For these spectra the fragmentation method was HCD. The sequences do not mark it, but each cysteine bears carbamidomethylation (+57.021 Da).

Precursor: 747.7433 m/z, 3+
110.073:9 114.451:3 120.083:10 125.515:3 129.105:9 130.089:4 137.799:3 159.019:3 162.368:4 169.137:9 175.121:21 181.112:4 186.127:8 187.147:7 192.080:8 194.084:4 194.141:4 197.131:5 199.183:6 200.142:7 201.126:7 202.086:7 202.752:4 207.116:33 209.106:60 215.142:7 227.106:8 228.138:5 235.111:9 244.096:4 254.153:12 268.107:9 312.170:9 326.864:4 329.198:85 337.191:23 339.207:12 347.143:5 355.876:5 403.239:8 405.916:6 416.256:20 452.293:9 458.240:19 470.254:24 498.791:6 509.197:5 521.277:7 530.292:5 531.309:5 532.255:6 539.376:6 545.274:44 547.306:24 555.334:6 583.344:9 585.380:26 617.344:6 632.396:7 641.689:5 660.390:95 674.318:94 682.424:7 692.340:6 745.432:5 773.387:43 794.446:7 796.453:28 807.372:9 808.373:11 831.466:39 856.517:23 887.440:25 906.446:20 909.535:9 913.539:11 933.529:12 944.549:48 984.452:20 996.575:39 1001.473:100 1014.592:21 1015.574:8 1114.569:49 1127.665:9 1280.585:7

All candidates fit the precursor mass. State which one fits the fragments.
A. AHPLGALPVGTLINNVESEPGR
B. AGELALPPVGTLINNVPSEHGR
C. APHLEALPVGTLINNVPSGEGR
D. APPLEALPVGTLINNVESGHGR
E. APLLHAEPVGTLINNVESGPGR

Choose A, AHPLGALPVGTLINNVESEPGR. Series b and y, matched ions: 15 for A, 1 for B, 1 for C, 1 for D and 2 for E.

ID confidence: confident
Peaks accounted for: {"110.073": "H immonium", "169.137": "PV-CO internal", "175.121": "y1", "181.112": "a2", "187.147": "TL-CO internal", "197.131": "PV internal", "200.142": "IN-CO internal", "209.106": "b2", "215.142": "TL internal", "227.106": "EP internal", "228.138": "IN internal", "254.153": "PVG internal", "312.170": "y3-NH3", "329.198": "y3", "339.207": "PLGA internal", "452.293": "PLGAL internal", "458.240": "y4", "498.791": "b11-H2O++", "545.274": "y5", "547.306": "b6", "555.334": "b12-H2O++", "632.396": "a7", "660.390": "b7", "674.318": "y6", "773.387": "y7", "856.517": "b9", "887.440": "y8", "913.539": "b10", "984.452": "y9-NH3", "996.575": "b11-H2O", "1001.473": "y9", "1014.592": "b11", "1114.569": "y10", "1127.665": "b12"}